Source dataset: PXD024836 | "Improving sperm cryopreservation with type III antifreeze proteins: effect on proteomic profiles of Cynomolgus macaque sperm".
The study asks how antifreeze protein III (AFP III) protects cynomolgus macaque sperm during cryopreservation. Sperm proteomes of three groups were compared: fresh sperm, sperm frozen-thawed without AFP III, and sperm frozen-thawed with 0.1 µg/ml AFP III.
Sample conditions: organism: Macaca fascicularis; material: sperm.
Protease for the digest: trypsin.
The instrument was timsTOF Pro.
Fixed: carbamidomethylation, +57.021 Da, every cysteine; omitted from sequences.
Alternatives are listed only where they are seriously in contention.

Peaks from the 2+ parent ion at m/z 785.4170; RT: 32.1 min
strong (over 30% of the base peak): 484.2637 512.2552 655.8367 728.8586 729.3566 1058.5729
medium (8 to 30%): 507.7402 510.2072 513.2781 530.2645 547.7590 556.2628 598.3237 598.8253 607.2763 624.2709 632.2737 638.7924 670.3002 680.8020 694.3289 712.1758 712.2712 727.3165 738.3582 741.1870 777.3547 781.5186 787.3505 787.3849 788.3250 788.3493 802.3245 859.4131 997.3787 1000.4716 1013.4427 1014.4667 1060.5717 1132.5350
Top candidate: FINHPEFQPTVIK - 90%
Modifications: none
Bonds covered: 4 of 12
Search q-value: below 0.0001
Fragment ions: {"484.2637": "a4", "512.2552": "b4", "598.3237": "y10++", "655.8367": "b11++", "738.3582": "b6", "1058.5729": "y9"}